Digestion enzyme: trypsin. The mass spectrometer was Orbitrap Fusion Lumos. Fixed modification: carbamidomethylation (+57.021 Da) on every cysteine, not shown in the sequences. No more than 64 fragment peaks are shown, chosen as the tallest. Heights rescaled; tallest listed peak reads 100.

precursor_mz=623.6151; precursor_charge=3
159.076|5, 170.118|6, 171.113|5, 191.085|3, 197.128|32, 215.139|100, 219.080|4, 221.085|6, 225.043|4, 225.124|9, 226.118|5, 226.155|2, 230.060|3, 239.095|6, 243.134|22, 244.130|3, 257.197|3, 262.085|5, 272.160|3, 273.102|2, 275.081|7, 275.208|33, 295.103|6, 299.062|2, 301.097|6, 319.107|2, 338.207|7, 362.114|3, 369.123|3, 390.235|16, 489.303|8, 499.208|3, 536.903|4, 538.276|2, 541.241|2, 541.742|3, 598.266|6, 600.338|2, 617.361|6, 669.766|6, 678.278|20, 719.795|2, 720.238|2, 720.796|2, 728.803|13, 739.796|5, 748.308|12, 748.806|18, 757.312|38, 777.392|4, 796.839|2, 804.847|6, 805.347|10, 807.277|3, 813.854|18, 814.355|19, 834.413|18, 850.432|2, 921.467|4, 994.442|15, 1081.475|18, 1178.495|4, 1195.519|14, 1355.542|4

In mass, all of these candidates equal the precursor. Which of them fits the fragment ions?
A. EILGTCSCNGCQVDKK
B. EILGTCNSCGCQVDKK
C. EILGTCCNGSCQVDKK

Candidate B: EILGTCNSCGCQVDKK.

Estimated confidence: very high
Fragment assignments:
ion	m/z
internal GT	159.076
internal LG	171.113
a2	215.139
b2-H2O	225.124
b2	243.134
internal DK	244.130
y2-H2O	257.197
internal TC	262.085
internal LGT	272.160
internal CN	275.081
y2	275.208
internal GTC-H2O	301.097
internal GTC	319.107
b3-H2O	338.207
internal CNS	362.114
y3	390.235
y4	489.303
y9++	541.241
y9++ 13C	541.742
y10++	598.266
y5-NH3	600.338
y5	617.361
y11-NH3++	669.766
y11++	678.278
y12-H2O++	719.795
y12++	728.803
y13-H2O++	748.308
y13-NH3++	748.806
y13++	757.312
y6	777.392
y14-H2O++	804.847
y14-NH3++	805.347
y14++	813.854
y14++ 13C	814.355
y7	834.413
y8	994.442
y9	1081.475
y10-NH3	1178.495
y10	1195.519
y11	1355.542